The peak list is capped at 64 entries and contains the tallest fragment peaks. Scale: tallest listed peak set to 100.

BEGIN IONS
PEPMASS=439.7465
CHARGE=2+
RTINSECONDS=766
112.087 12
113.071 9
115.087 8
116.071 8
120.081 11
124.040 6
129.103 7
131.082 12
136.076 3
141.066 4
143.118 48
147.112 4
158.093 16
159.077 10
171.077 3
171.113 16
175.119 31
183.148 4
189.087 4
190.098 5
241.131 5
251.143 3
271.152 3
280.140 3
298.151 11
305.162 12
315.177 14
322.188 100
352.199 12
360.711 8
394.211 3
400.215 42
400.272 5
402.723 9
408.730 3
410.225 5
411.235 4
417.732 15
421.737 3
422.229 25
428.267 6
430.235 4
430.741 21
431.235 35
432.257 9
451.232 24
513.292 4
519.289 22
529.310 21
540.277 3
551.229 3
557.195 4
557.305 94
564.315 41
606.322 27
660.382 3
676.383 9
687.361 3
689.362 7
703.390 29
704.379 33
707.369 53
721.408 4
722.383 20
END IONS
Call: GTRIEFR
Assignment confidence: 99%
Mods: none; Formula: C38H63N13O11; Precursor error: +1.6 ppm; Explained intensity: 59%; Bond coverage: 6 of 6
Ion assignments: y2 (322.188) | b5 (557.305) | y4 (564.315) | precursor-NH3++ (431.235) | b6 (704.379) | y1 (175.119) | y5-NH3 (703.390) | y3 (451.232) | precursor-H2O++ (430.741) | a5 (529.310) | y1-NH3 (158.093) | b3 (315.177) | y5-NH3++ (352.199) | a2 (131.082) | Imm-R-NH3 (112.087) | y2-NH3 (305.162) | b3-NH3 (298.151) | Imm-F (120.081) | b2 (159.077) | a6 (676.383) | y6-NH3++ (402.723) | y5++ (360.711) | b4 (428.267) | y6++ (411.235) | b2-H2O (141.066) | b5-NH3 (540.277)

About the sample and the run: Organisms in this study: Nitratidesulfovibrio vulgaris str. Hildenborough and Methanococcus maripaludis S2. Sample conditions: treatment: monoculture; material: whole cells; medium: CCMA medium, anaerobic, 37 °C; time: stationary phase. enzyme=trypsin. The instrument in this experiment was Orbitrap Exploris 480; ions were fragmented by HCD.